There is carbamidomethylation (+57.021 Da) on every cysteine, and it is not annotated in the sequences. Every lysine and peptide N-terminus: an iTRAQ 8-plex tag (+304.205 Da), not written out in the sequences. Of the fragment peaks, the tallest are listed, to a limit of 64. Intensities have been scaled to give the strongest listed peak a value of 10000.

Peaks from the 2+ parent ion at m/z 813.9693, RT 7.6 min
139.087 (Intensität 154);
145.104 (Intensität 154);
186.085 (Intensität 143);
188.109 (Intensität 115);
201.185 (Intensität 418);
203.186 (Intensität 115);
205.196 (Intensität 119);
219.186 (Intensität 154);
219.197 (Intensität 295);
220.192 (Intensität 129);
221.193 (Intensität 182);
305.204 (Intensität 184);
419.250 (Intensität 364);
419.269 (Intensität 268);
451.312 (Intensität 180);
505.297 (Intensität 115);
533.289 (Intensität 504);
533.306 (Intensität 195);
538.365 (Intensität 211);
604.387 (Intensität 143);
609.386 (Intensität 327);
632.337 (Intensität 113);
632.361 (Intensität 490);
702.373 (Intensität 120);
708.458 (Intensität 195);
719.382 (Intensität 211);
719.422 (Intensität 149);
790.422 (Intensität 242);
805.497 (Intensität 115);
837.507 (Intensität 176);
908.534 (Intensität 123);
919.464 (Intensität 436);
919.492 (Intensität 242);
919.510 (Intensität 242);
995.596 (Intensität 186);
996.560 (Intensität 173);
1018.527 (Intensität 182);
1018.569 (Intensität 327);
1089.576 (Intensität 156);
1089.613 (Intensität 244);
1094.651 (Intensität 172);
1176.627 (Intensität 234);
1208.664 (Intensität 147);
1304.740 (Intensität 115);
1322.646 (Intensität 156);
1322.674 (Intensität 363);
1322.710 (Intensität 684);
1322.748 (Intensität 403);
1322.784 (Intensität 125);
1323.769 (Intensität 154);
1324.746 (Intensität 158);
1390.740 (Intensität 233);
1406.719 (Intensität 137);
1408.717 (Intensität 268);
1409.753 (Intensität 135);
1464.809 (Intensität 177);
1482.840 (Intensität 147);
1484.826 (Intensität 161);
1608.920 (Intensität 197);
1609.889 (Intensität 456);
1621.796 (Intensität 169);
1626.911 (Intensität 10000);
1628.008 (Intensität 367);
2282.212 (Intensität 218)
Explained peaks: 451.31 y1, 609.39 y3, 708.46 y4, 837.51 y5, 908.53 y6, 1094.65 y8, 1208.66 y9, 419.25 b1, 533.31 b2, 632.36 b3, 790.42 b5, 919.49 b6, 1089.58 b8, 1176.63 b9, 702.37 b4-NH3, 505.30 a2
Sequence: NNVSAEVASK, probability 90%
Calculated mass: 1625.9198 Da
Error: +2.6 ppm
Matched intensity: 15%
Bonds covered: 9 of 9

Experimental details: The sample under study is from Arachis hypogaea. Conditions of this sample: run type: fraction series; material: shell; extract: high-pH reversed-phase peptide fraction; itraq channels: mixed treatment conditions. Proteins were proteolysed with trypsin. Data were collected on TripleTOF 5600.